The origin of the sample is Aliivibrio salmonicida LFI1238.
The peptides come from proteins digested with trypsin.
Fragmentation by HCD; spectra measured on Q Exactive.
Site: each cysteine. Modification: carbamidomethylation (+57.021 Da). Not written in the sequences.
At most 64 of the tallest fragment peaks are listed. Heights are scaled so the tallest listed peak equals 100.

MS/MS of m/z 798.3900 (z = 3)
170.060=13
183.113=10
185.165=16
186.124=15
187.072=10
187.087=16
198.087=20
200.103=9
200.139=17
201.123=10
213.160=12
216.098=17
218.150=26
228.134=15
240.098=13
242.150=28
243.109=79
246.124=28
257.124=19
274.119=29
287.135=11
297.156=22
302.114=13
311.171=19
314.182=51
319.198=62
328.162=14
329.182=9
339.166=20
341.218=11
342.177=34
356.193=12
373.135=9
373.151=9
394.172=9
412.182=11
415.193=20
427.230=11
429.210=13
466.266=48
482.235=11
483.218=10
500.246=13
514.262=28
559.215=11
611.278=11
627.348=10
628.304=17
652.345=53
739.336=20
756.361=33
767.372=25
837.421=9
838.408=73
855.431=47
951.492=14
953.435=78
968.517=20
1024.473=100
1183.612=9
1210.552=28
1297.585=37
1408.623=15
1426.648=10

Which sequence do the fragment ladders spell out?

The precursor is at m/z 798.3900, its charge is 3+, and its neutral mass is 2392.148 Da.

The y series is read from the C-terminus and starts from water plus a proton (19.018):
y2 218.150: +199.132 = perhaps A + K (order unknown)
y3 319.198: +101.048 = T
y4 466.266: +147.068 = F
y5 652.345: +186.079 = W
y6 767.372: +115.027 = D
y7 838.408: +71.036 = A
y8 953.435: +115.027 = D
y9 1024.473: +71.038 = A
y10 1210.552: +186.079 = W
y11 1297.585: +87.033 = S
End of the y ladder to MH+: 1095.57 = residues left unassigned

b ladder, starting at 1.007 for a proton, read from the N-terminus:
b? 243.109: +242.102 = perhaps N + Q (order unknown)
b? 342.177: +99.068 = V
b? 429.210: +87.033 = S
b? 500.246: +71.036 = A
b? 628.304: +128.058 = Q
b? 756.361: +128.057 = Q
b? 855.431: +99.070 = V
b? 968.517: +113.086 = L/I
b? 1183.612: +215.095 = perhaps N + T, or Q + S (order unknown)

Given the precursor mass, the b ion at 968.517 and the y ion at 1297.585 break bonds that are 128.06 apart: Q

These steps get as far as [242.102 Da]VSAQQVLQSWADADWFT[199.132 Da], leaving the gaps open. Leu and Ile weigh the same, so both are written L.

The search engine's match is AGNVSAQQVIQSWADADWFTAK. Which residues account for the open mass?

AGN accounts for the 242.102 gap (calc. 242.102).
AK accounts for the 199.132 gap (calc. 199.132).
Calculated mass 2392.145 Da; observed 2392.148 Da.

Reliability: 99%
Peak labels: y9 1024.473 | b3 243.109 | y8 953.435 | y7 838.408 | y3 319.198 | y5 652.345 | a4 314.182 | y4 466.266 | b9 855.431 | y11 1297.585 | b4 342.177 | b8 756.361 | internal SW 274.119 | y10 1210.552 | internal SW-CO 246.124 | internal IQ 242.150 | y2 218.150 | y6 767.372 | internal QS-H2O 198.087 | internal SAQQ 415.193 | b10 968.517 | b8-NH3 739.336 | internal IQS-H2O 311.171 | internal QQ 257.124 | b7 628.304 | internal QS 216.098 | y2-H2O 200.139 | internal VI-CO 185.165 | internal QV 228.134 | y12-NH3 1408.623 | internal AQQ 328.162 | b10-NH3 951.492 | b6 500.246 | b5 429.210 | internal DW 302.114 | internal VI 213.160 | internal QQV 356.193 | b7-NH3 611.278 | internal AQQV 427.230 | b5-NH3 412.182 | internal QVI 341.218 | internal SAQ 287.135 | b6-H2O 482.235 | internal AD 187.072 | y2-NH3 201.123 | b6-NH3 483.218 | internal AQ 200.103 | internal WAD 373.151 | b12 1183.612 | internal ADAD 373.135 | b9-H2O 837.421 | internal IQS 329.182